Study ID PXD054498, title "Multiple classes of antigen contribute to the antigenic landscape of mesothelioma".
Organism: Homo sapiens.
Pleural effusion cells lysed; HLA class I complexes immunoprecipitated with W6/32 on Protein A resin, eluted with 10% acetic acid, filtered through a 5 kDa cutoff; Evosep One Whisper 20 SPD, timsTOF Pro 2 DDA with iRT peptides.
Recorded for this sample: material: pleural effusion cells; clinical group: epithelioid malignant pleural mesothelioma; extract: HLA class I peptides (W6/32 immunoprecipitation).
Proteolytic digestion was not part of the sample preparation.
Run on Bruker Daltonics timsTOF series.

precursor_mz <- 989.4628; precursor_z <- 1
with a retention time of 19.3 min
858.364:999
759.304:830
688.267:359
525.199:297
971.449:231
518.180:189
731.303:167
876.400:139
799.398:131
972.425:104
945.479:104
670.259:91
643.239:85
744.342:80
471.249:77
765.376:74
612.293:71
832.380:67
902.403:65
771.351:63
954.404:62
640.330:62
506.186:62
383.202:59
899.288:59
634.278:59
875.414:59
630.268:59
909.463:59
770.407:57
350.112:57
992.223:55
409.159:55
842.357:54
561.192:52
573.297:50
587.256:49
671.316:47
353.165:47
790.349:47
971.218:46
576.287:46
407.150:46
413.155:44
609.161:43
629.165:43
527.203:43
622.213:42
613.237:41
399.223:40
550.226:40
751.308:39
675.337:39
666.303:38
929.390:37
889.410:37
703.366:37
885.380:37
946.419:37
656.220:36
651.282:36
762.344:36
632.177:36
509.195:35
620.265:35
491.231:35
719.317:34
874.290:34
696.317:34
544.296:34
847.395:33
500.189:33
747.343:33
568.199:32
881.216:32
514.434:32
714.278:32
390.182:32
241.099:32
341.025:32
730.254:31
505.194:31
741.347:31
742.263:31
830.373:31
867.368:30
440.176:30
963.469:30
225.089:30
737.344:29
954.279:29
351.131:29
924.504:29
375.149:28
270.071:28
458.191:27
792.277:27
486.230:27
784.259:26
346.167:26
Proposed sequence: SHQGDYAVL (prob. 0.99)
PTMs: none; Calculated mass: 988.4614 Da; Error: -5.9 ppm; Bonds covered: 7 of 8; Taxon: Homo sapiens; Observed mass: 988.456 Da; Stretches of unproven order: G4-D5
Annotation: y7 at 765.376, y8 at 902.403, b3 at 353.165, b5 at 525.199, b6 at 688.267, b7 at 759.304, b8 at 858.364, y7-H2O at 747.343, y8-NH3 at 885.380, b6-H2O at 670.259, b7-NH3 at 742.263, a7 at 731.303, a8 at 830.373, parent-H2O at 971.449, parent-NH3 at 972.425, internal-GDYA at 407.150